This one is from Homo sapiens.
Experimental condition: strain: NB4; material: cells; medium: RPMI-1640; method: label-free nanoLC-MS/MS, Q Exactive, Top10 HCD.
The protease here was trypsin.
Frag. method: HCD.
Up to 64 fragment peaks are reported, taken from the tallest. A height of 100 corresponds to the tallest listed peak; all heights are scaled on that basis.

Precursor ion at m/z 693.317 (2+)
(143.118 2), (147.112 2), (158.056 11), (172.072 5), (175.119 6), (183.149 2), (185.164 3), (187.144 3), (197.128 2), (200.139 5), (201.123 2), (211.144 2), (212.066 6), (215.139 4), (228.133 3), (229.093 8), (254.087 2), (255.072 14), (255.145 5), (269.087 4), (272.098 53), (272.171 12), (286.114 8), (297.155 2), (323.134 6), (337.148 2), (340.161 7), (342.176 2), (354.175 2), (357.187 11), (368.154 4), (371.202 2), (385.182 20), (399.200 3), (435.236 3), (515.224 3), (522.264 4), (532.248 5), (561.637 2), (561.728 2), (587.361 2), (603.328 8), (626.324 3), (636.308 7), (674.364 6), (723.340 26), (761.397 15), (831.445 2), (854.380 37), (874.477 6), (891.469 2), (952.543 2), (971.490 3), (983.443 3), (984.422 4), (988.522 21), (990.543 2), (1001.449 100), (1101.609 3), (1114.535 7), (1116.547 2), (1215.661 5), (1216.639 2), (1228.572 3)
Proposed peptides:
* [+43.0058]-NNIFMSNSYPR - 0.99
Calculated mass: 1384.6194 Da
Intensity explained: 68%
Bonds covered: 10 of 10
Taxon: Homo sapiens
Order taken from the database: none
Explained peaks: 158.056: b1, 175.119: y1, 200.139: int(NI-CO), 228.133: int(NI), 254.087: b2-H2O, 255.072: b2-NH3, 255.145: y2-NH3, 272.098: b2, 272.171: y2, 357.187: a3, 368.154: b3-NH3, 385.182: b3, 435.236: y3, 515.224: b4-NH3, 522.264: y4, 532.248: b4, 636.308: y5, 723.340: y6, 854.380: y7, 983.443: y8-H2O, 984.422: y8-NH3, 1001.449: y8, 1114.535: y9, 1228.572: y10